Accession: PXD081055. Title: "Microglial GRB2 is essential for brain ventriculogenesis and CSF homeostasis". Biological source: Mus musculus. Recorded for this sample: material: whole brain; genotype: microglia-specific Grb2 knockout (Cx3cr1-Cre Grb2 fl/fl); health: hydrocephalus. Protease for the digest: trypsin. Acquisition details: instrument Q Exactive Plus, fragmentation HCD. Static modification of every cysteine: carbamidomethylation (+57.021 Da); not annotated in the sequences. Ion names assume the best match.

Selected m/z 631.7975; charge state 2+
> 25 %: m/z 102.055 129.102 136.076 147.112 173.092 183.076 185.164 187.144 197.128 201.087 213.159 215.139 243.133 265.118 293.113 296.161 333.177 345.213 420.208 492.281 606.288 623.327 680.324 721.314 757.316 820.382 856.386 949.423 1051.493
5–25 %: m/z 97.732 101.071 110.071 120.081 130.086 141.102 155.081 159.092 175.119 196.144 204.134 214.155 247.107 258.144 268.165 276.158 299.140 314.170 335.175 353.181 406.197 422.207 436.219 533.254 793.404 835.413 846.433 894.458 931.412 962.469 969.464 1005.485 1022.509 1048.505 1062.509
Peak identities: 147.11 is y1 +K | 276.16 is y2 +E | 333.18 is y3 +G | 420.21 is y4 +S | 606.29 is y5 +W | 721.31 is y6 +D | 820.38 is y7 +V | 949.42 is y8 +E | 1062.51 is y9 +L | 201.09 is b2 +EA | 314.17 is b3 +L | 129.10 is y1-18 | 130.09 is y1-17 | 258.14 is y2-18 | 931.41 is y8-18 | 183.08 is b2-18 | 296.16 is b3-18 | 102.06 is a1 | 173.09 is a2 | 159.09 is imm W
Sequence: EALEVDWSGEK (prob. 0.99)
Modifications: none
Formula: C55H83N13O21
Share of listed intensity explained: 41%
Bonds covered: 9 of 10
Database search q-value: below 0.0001
Source protein: SUMO-activating enzyme subunit 1 (Sae1, Q9R1T2)